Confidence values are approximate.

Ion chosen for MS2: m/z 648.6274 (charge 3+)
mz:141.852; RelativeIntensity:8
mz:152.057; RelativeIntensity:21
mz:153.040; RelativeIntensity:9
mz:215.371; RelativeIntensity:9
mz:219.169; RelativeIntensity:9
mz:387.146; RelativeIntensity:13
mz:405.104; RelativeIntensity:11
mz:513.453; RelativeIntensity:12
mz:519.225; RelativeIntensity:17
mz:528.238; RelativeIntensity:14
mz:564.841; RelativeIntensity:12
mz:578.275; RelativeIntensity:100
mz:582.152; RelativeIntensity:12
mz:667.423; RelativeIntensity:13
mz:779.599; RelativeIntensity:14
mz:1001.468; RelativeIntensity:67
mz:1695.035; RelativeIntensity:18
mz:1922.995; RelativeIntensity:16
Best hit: SSPGGASTGSPGPGSQEDVGGR [weak, 60%]
Measured neutral mass: 1942.860 Da
Peak labels:
* 578.275 = y12^2+
* 1001.468 = y10

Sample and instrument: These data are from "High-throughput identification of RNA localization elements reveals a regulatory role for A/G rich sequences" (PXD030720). Derived from Mus musculus. The protease used was trypsin. The instrument in this experiment was Q Exactive HF. Fragment peaks have been charge-reduced to 1+ wherever their charge could be determined.